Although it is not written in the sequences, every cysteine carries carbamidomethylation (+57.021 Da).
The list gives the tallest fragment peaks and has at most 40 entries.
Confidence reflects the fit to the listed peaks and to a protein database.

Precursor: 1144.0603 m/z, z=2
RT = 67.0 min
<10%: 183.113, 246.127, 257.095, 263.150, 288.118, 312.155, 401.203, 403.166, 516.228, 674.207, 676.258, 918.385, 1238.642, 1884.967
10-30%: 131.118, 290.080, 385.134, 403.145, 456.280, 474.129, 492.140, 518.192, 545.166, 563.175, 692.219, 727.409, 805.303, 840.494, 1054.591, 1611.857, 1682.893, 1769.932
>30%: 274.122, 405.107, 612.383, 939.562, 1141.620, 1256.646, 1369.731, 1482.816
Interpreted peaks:
* 456.280 = y4
* 612.383 = y5
* 727.409 = y6
* 840.494 = y7
* 939.562 = y8
* 1054.591 = y9
* 1141.620 = y10
* 1256.646 = y11
* 1369.731 = y12
* 1482.816 = y13
* 1611.857 = y14
* 1682.893 = y15
* 1769.932 = y16
* 1884.967 = y17
* 274.122 = b2
* 403.166 = b3
* 518.192 = b4
* 676.258 = b6
* 805.303 = b7
* 918.385 = b8
* 1238.642 = y11-H2O
* 246.127 = a2
* 288.118 = internal-SAE
* 290.080 = internal-CE
* 401.203 = internal-SAEI
* 403.145 = internal-EDSA
* 405.107 = internal-CED
* 492.140 = internal-CEDS
Suggested sequence: ICEDSAEILDSDVLDRPLNI
Confidence in the match: 0.99
PTMs: only the fixed ones; Calculated mass: 2286.1049 Da; Cleavages seen: 15 of 19; Protein: Transportin-1 (TNPO1, Q92973); Location: 163-182; Species: Homo sapiens; Order not shown by the fragments: I1-C2, P17-I20

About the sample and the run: Taxonomy: Homo sapiens. Conditions of this sample: clinical group: histologically normal; time: adult; material: monocytes; extract: basic reversed-phase peptide fractionation; method: basic reversed-phase fractionation, LTQ Orbitrap Elite; fraction: 04. MS2 fragmentation method: HCD.